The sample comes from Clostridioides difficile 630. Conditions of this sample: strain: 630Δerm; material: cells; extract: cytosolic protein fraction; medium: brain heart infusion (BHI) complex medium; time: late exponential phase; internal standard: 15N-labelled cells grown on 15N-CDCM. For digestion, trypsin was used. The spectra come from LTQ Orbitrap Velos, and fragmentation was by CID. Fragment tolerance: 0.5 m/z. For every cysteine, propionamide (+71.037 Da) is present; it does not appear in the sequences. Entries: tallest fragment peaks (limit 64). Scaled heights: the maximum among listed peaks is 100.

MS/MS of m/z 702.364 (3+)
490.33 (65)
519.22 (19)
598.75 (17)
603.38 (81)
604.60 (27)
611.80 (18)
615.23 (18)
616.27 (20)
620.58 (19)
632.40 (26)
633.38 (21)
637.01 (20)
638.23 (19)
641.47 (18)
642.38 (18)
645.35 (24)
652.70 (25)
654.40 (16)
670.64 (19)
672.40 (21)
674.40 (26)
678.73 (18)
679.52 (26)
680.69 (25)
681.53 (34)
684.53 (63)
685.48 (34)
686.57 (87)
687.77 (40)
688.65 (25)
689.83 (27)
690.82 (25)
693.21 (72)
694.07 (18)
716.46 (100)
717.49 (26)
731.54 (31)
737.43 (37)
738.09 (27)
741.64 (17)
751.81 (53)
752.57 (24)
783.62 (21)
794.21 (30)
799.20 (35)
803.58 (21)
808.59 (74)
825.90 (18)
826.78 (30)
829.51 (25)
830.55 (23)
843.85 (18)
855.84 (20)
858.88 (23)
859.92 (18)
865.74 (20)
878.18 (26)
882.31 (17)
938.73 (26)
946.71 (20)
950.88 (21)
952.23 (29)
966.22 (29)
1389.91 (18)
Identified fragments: 490.33 = y4; 603.38 = y5; 716.46 = y6; 737.43 = y13^2; 794.21 = y14^2; 519.22 = b5; 632.40 = b6; 731.54 = b7; 751.81 = b14^2; 808.59 = b15^2; 966.22 = b18^2; 686.57 = b13-H2O^2; 717.49 = y6 M+1
Best candidate: GLNYAIVDEVDSILIDEAR (confidence 90%)
PTMs: none; Monoisotopic mass: 2104.0688 Da; Intensity explained: 34%; From protein: Protein translocase subunit SecA 1 (secA1, Q18CN0); Location: 200-218; Protein's organism: Clostridioides difficile; Observed mass: 2104.070 Da; Order not shown by the fragments: G1-A5, D8-I13, D16-A18